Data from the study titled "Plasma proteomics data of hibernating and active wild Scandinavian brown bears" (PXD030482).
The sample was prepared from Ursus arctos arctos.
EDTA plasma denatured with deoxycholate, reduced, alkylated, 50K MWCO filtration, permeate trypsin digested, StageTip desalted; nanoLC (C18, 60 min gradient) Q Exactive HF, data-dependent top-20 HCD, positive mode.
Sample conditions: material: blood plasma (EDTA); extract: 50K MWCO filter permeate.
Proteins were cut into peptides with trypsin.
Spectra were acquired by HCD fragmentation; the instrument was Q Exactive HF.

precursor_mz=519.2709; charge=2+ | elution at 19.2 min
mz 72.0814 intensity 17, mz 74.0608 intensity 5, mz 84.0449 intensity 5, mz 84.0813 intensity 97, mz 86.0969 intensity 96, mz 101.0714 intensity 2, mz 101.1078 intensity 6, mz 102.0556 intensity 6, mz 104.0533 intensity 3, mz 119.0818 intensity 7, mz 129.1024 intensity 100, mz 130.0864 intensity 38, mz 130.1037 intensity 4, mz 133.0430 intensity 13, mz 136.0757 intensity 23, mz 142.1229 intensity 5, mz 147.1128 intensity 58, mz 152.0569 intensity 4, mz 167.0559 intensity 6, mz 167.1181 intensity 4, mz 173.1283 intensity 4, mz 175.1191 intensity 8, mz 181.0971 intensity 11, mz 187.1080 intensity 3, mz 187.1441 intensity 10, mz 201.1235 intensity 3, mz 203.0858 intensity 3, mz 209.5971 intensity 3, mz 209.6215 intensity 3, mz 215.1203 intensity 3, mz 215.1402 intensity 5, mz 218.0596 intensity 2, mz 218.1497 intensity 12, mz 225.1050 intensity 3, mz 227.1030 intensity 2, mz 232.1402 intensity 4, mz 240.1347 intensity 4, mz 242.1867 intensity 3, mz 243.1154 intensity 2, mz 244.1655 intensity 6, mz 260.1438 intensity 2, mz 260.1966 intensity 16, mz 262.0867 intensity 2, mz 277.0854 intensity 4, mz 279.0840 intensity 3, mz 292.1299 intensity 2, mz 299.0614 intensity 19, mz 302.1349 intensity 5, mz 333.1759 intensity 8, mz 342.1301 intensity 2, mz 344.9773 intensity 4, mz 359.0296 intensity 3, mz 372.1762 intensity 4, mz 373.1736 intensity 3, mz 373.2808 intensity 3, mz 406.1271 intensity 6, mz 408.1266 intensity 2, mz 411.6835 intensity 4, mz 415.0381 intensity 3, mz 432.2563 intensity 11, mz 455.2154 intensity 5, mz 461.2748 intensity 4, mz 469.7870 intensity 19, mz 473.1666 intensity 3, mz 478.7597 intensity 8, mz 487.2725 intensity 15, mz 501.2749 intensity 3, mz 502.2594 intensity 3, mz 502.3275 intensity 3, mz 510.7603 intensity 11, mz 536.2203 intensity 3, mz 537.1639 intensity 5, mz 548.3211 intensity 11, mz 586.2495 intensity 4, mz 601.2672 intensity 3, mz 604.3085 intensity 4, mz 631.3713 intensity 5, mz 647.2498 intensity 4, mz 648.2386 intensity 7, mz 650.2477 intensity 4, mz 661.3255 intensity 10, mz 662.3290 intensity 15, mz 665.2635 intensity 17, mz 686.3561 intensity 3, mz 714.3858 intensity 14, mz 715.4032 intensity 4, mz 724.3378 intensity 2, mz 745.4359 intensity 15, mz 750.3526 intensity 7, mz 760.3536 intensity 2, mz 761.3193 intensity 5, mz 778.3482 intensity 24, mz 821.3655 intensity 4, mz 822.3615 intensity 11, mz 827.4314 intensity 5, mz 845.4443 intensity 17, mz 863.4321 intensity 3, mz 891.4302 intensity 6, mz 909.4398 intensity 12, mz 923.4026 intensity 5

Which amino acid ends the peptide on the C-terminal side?
K, lysine.

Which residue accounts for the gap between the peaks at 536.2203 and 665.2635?
The observed gap, 129.0432, agrees with the residue mass of glutamate (E), 129.0426.

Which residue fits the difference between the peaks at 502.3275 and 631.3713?
Delta = 129.0438; match: glutamate (E) (residue mass 129.0426).

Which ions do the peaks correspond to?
[(84.04, "imm E-H2O"), (84.08, "imm K-NH3"), (86.10, "imm L/I"), (101.11, "a1"), (102.06, "imm E"), (104.05, "imm M"), (129.10, "y1-H2O"), (130.09, "y1-NH3"), (147.11, "y1"), (242.19, "y2-H2O"), (243.12, "b2-NH3"), (260.14, "b2"), (260.20, "y2"), (372.18, "internal-EEI"), (373.28, "y3"), (406.13, "internal-M[+15.9949]EE"), (408.13, "internal-MM[+15.9949]E"), (487.27, "precursor-CH4SO^2"), (502.33, "y4"), (510.76, "precursor-NH3^2"), (536.22, "b4"), (601.27, "b5-CH4SO"), (631.37, "y5"), (647.25, "b5-H2O"), (648.24, "b5-NH3"), (665.26, "b5"), (750.35, "a6"), (761.32, "b6-NH3"), (778.35, "b6"), (827.43, "b7-CH4SO"), (845.44, "y7-CH4SO"), (863.43, "a7"), (891.43, "b7"), (909.44, "y7")]

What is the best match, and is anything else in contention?
KMM[+15.9949]EEIIK
Reliability: 99%